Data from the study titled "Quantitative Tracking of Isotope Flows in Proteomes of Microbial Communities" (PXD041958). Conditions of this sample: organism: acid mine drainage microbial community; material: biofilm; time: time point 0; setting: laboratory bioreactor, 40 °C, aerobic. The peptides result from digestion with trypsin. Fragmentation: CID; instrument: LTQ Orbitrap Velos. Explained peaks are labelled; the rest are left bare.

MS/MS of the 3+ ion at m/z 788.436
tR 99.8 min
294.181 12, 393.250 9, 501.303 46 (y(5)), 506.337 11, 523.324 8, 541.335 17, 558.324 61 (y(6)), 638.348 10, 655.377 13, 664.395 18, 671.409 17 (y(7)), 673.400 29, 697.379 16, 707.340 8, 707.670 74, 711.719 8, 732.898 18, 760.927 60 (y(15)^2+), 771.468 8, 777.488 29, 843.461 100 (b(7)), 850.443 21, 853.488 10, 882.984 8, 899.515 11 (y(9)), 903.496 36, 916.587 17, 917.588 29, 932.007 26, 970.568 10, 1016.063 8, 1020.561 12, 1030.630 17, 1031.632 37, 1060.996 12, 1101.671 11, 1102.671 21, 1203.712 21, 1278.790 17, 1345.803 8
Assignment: IVPYQEIPPGWIALDIGPASVK
Conf.: high, 90%
Competing matches: n/a
Molecular formula: C113H175N25O30
Intensity explained: 33%
Order taken from the database: I1-I7, P8-A13, L14-D15, P18-K22